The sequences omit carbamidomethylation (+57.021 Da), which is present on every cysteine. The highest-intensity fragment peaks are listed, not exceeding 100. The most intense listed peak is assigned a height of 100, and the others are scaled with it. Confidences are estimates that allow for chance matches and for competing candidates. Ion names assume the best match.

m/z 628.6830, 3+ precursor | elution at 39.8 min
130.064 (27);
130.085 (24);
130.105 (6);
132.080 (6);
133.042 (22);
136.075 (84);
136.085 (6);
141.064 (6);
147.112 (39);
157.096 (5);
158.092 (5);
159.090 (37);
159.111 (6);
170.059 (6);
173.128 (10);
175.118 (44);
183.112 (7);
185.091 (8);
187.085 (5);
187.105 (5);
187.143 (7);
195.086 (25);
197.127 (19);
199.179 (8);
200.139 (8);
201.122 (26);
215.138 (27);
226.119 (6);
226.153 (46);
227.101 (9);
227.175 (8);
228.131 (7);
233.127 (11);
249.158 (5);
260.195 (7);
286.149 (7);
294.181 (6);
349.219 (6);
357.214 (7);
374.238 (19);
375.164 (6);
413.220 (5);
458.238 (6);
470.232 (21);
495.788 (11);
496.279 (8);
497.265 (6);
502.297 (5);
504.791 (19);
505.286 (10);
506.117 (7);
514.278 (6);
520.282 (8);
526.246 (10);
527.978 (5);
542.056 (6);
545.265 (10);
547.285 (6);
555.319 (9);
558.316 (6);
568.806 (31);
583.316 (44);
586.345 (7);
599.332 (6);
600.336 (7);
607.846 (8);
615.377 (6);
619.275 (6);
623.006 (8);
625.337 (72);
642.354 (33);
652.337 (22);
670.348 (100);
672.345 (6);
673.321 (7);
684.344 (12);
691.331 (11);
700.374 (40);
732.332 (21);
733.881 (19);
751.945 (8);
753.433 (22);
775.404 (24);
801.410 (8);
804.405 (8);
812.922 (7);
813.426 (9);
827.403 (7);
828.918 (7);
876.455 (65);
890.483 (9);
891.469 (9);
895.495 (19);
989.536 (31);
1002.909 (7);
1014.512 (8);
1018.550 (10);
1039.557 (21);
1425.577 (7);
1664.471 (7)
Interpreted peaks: 147.112 y1 +K | 260.195 y2 +L | 374.238 y3 +N | 502.297 y4 +Q | 615.377 y5 +L | 775.404 y6 +C | 876.455 y7 +T | 989.536 y8 +L | 607.846 y10(2+) +PK | 286.149 b2 +RE | 470.232 b4 +PS | 583.316 b5 +L | 670.348 b6 +S | 895.495 b8 +PK | 504.791 b9(2+) +L | 555.319 b10(2+) +T | 812.922 b14(2+) | 130.085 y1-NH3 | 357.214 y3-NH3 | 599.332 y10-NH3(2+) | 642.354 y11-H2O(2+) | 652.337 b6-H2O | 495.788 b9-H2O(2+) | 496.279 b9-NH3(2+) | 804.405 b14-NH3(2+) | 623.006 parent-NH3(3+) | 375.164 int LTC | 133.042 immonium C(cam) | 813.426 b14(2+) isotope
Candidate peptides: {"REPSLSPKLTCLQNLK": "99%"}
Calculated mass: 1883.0299 Da
Precursor mass error: -1.4 ppm
Protein: Complement decay-accelerating factor (CD55, P08174)
Protein positions: 135-150
Organism: Homo sapiens
Measured neutral mass: 1883.027 Da
Order not shown by the fragments: R1-E2, P3-S4, P7-K8

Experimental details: Material from Homo sapiens was analysed. Sample details: material: urine; method: MStern blot, Q Exactive, 75 min gradient, DDA. Protease: trypsin. Fragmentation was carried out by HCD.